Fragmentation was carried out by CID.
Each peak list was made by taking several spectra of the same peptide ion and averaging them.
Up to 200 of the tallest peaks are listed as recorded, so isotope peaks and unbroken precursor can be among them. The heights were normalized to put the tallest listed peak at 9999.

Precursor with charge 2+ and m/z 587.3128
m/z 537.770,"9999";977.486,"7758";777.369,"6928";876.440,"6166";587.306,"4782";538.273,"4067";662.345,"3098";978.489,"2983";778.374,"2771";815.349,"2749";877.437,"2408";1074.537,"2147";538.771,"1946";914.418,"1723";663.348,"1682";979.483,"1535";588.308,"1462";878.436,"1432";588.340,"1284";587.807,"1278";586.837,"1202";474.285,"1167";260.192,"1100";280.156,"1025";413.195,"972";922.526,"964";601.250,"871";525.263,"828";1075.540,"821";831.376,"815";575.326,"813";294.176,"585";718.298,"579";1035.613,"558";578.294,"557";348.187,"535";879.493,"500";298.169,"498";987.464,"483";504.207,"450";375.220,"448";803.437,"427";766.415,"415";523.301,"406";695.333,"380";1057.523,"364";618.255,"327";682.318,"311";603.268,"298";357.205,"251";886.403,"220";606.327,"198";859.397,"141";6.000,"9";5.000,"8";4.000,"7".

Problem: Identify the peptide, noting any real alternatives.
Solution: {"VPTVDGMVDLK": "firm"}

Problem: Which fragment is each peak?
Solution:
- y2+ +LK, 260.192
- y3+ +D, 375.220
- y4+ +V, 474.285
- y6+ +GM, 662.345
- y7+ +D, 777.369
- y8+ +V, 876.440
- y9+ +T, 977.486
- y10+ +P, 1074.537
- y10++, 537.770
- b3+ +VPT, 298.169
- b9+, 914.418
- y3-H2O+, 357.205
- y8-NH3+, 859.397
- y10-NH3+, 1057.523
- b3-H2O+, 280.156
- b7-H2O+, 682.318
- p-H2O++, 578.294
- p++, 587.306
- internal PTVD, 413.195
- internal PTVDGM, 601.250
- y10++ 13C, 538.273
- y10++ 13C2, 538.771
- p++ 13C, 587.807
- p++ 13C2, 588.308
- y6+ 13C, 663.348
- y7+ 13C, 778.374
- y8+ 13C, 877.437
- y8+ 13C2, 878.436
- y9+ 13C, 978.489
- y9+ 13C2, 979.483
- y10+ 13C, 1075.540

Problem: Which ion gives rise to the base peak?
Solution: The ion y10++ accounts for m/z 537.770: the last 10 residues (PTVDGMVDLK), charge 2+.

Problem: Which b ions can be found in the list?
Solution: b3 and b9.